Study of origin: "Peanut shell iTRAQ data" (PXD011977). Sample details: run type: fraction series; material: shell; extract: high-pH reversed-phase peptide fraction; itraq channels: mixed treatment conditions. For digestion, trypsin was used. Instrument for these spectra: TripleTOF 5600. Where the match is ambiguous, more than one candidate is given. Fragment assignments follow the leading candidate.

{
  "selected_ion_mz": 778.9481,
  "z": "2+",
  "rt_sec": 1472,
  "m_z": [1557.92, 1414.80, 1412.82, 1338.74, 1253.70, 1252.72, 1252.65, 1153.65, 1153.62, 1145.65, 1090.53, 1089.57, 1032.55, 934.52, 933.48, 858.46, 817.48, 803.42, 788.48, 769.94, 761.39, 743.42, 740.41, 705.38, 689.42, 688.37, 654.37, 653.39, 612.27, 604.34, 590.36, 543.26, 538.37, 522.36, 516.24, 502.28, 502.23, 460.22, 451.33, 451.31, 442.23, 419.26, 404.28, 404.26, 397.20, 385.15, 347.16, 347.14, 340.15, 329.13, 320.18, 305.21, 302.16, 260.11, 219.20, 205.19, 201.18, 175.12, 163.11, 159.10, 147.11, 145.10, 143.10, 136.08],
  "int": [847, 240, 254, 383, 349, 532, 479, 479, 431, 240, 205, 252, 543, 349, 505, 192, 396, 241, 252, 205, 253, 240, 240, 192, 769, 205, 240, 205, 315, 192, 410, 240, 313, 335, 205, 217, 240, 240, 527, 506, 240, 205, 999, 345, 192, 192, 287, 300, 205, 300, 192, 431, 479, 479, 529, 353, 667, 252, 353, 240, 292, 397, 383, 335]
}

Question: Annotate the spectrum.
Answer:
- 522.36: y2
- 653.39: y3
- 1153.65: y7
- 404.28: b1
- 590.36: b2
- 689.42: b3
- 817.48: b4
- 1089.57: b7-NH3
- 769.94: parent-H2O++
- 305.21: whole tag

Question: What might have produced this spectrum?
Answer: (+304.21)-VWVQSMAK(+304.21) (prob. 0.95)

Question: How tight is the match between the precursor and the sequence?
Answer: That is an error of -12.2 ppm, since the calculated m/z is 778.9576.